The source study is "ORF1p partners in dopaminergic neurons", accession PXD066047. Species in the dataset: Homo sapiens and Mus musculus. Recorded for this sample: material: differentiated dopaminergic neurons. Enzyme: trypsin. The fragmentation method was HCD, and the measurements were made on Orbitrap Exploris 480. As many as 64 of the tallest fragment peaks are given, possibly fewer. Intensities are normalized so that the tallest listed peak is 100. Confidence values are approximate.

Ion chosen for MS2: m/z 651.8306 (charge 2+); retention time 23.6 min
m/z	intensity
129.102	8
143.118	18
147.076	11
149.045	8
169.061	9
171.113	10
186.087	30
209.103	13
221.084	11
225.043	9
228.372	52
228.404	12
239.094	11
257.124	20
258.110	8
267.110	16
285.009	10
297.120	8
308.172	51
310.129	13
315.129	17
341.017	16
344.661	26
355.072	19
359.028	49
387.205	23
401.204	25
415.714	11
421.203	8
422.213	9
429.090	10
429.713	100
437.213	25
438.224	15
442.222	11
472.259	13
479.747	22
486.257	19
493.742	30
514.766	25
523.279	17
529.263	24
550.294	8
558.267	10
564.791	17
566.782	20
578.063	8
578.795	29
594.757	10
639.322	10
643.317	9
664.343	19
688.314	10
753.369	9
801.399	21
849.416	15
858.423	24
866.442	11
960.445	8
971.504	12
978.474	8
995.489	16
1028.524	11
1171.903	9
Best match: VAHEINHGIGQAG
Match confidence: high
Lower-ranked matches: -
Mods: none
Elemental formula: C55H87N19O18
Mass error: -0.8 ppm
Matched intensity: 56%
Bonds covered: 10 of 12
Source protein: Suprabasin (SBSN, Q6UWP8)
Location: 97-109
Taxon: Homo sapiens
Precursor neutral mass: 1301.647 Da
Specificity: one end was not made by the enzyme
Residues the ladder does not order: V1-A2, A12-G13
Labelled peaks:
129.102	8	n/a
143.118	18	a2
147.076	11	y2
149.045	8	n/a
169.061	9	n/a
171.113	10	b2
186.087	30	internal GQ
209.103	13	internal AH
221.084	11	n/a
225.043	9	n/a
228.372	52	n/a
228.404	12	n/a
239.094	11	n/a
257.124	20	y3-H2O
258.110	8	y3-NH3
267.110	16	internal HE
285.009	10	n/a
297.120	8	n/a
308.172	51	b3
310.129	13	n/a
315.129	17	y4-NH3
341.017	16	n/a
344.661	26	n/a
355.072	19	n/a
359.028	49	n/a
387.205	23	n/a
401.204	25	b7++
415.714	11	n/a
421.203	8	b8-NH3++
422.213	9	internal INHG
429.090	10	n/a
429.713	100	b8++
437.213	25	b4
438.224	15	n/a
442.222	11	n/a
472.259	13	n/a
479.747	22	n/a
486.257	19	b9++
493.742	30	n/a
514.766	25	b10++
523.279	17	n/a
529.263	24	n/a
550.294	8	b5
558.267	10	y11-NH3++
564.791	17	n/a
566.782	20	y11++
578.063	8	n/a
578.795	29	b11++
594.757	10	n/a
639.322	10	y7
643.317	9	prec-NH3++
664.343	19	b6
688.314	10	n/a
753.369	9	y8
801.399	21	b7
849.416	15	y9-NH3
858.423	24	b8
866.442	11	y9
960.445	8	n/a
971.504	12	b9
978.474	8	y10-NH3
995.489	16	y10
1028.524	11	b10
1171.903	9	n/a